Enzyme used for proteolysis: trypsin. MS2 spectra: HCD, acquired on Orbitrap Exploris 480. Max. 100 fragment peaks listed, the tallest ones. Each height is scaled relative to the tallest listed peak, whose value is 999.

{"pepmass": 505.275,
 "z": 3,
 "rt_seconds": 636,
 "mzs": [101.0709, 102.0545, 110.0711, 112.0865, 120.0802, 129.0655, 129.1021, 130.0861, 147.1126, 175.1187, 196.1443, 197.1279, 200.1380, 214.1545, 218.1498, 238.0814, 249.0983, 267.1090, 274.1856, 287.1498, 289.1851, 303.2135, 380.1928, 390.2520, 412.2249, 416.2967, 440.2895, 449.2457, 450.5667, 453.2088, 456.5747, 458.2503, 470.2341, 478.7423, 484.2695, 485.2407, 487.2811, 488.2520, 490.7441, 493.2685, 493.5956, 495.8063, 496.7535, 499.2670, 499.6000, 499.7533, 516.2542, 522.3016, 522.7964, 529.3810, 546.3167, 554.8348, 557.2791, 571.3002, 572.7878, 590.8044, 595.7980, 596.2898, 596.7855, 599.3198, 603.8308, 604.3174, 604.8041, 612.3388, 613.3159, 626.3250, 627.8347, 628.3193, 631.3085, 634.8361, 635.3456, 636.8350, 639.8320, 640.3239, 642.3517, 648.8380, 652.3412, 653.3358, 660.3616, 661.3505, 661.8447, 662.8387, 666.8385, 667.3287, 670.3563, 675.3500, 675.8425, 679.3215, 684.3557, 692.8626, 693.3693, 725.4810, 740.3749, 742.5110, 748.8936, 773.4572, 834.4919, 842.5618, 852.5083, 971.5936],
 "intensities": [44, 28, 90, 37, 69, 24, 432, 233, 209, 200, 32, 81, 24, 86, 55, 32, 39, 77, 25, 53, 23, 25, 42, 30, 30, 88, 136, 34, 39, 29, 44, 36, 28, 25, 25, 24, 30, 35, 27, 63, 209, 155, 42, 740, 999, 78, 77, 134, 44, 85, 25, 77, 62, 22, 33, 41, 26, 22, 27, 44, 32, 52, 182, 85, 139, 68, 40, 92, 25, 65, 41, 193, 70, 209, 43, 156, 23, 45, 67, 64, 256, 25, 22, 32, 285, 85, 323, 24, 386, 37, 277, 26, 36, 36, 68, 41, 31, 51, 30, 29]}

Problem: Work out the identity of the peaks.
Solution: 147.1126 -> y1 +K, 218.1498 -> y2 +A, 289.1851 -> y3 +A, 522.3016 -> y9++, 636.8350 -> y11++ +ND, 693.3693 -> y12++ +I, 484.2695 -> b8++, 613.3159 -> b10++ +EE, 648.8380 -> b11++ +A, 684.3557 -> b12++ +A, 129.1021 -> y1-H2O, 130.0861 -> y1-NH3, 200.1380 -> y2-H2O, 571.3002 -> y10-NH3++, 627.8347 -> y11-H2O++, 628.3193 -> y11-NH3++, 453.2088 -> b4-H2O, 604.3174 -> b10-H2O++, 604.8041 -> b10-NH3++, 639.8320 -> b11-H2O++, 640.3239 -> b11-NH3++, 675.3500 -> b12-H2O++, 675.8425 -> b12-NH3++, 101.0709 -> a1, 214.1545 -> a2, 499.2670 -> parent-H2O+++, 499.6000 -> parent-NH3+++, 102.0545 -> E immonium, 112.0865 -> R-NH3 immonium

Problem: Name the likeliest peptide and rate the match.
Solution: QINDRLAREEAAK
Match probability: 99%

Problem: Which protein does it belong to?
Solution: Extracellular solute-binding protein family 5 (Amuc_1853, B2UN56), residues 46 to 58.

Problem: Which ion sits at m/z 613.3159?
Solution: For m/z 613.3159, the assignment is b10++: the first 10 residues (QINDRLAREE), charge 2+.